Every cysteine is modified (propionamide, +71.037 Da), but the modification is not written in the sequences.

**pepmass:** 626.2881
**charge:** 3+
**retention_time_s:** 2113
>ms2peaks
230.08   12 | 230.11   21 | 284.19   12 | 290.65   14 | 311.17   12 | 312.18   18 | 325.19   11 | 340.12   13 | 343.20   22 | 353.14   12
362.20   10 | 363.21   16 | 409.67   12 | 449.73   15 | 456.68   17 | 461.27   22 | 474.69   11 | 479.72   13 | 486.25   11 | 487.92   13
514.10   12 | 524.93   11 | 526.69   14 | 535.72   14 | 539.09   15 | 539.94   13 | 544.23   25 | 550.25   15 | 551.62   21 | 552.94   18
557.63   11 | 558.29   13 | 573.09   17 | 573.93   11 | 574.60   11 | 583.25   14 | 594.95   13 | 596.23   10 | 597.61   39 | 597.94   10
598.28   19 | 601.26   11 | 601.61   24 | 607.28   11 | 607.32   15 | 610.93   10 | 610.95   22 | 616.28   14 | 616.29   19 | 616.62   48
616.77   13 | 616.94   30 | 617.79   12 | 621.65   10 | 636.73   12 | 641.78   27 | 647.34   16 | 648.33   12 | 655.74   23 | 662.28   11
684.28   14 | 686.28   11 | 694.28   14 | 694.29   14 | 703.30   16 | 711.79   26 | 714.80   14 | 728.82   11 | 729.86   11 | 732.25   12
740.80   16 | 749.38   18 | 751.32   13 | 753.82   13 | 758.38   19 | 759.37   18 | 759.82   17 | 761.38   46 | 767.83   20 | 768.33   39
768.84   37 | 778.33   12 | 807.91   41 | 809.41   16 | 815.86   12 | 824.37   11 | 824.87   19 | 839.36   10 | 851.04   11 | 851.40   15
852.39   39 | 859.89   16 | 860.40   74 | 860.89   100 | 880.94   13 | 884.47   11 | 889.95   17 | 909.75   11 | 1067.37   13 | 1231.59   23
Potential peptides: {"SAALLLQNDHNADVQSK with an iron(III) ion in place of three protons (+52.911 Da) (unlocalised)": 0.40}
Measured neutral mass: 1875.842 Da
Fragment matches:
230.11	b_3
325.19	b_4-H2O
343.20	b_4
362.20	y_3
449.73	y_8^2
461.27	y_4
558.29	y_5-H2O
647.34	y_6
761.38	y_7
767.83	y_13^2
815.86	y_14-NH3^2
824.37	y_14^2
824.87	y_14^2 iso1
859.89	y_15^2

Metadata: The sample analysed here came from Homo sapiens. The sample: material: cerebral cortex; clinical group: Alzheimer disease; extract: sarkosyl-insoluble fraction. The digest was prepared with trypsin. What were the spectra measured on? timsTOF Pro.